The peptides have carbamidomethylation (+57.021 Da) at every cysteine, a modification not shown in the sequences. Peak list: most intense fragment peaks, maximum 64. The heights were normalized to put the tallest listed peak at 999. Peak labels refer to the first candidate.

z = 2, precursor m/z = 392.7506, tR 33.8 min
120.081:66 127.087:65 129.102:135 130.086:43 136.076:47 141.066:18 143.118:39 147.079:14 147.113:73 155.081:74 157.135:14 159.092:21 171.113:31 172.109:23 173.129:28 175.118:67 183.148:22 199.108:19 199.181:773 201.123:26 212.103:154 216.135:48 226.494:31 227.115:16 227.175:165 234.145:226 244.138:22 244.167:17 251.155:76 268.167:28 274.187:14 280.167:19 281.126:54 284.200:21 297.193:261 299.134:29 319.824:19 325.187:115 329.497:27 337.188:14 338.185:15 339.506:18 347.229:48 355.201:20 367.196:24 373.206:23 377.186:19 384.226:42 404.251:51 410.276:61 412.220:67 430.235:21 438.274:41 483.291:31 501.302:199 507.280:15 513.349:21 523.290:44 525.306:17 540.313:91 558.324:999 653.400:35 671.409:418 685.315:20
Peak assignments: 127.087 (internal GP-28), 129.102 (y(1)-18), 130.086 (y(1)-17), 143.118 (internal LG-28), 147.113 (y(1)), 155.081 (internal GP), 171.113 (internal LG), 173.129 (internal LS-28), 199.181 (a(2)), 201.123 (internal LS), 212.103 (internal GPG), 216.135 (y(2)-18), 227.175 (b(2)), 234.145 (y(2)), 251.155 (y(5)(2+)), 268.167 (internal LGP), 284.200 (b(3)), 325.187 (internal LGPG), 347.229 (y(3)), 404.251 (y(4)), 410.276 (a(5)), 438.274 (b(5)), 483.291 (y(5)-18), 501.302 (y(5)), 540.313 (y(6)-18), 558.324 (y(6)), 653.400 (y(7)-18), 671.409 (y(7))
Matches:
1) ILGPGLSK [99%]
Modifications: none | Share of listed intensity explained: 77% | Cleavages seen: 7 of 7 | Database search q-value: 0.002 | Residues whose order the peaks leave open: none

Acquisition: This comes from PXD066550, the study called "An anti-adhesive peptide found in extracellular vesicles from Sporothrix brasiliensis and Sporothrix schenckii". Sample source (organism): Sporothrix sp. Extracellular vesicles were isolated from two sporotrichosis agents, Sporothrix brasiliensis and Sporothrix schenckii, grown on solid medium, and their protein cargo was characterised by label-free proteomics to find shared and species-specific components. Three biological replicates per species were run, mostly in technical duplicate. The proteins were cleaved with trypsin. Acquisition details: instrument Orbitrap Exploris 480, fragmentation HCD.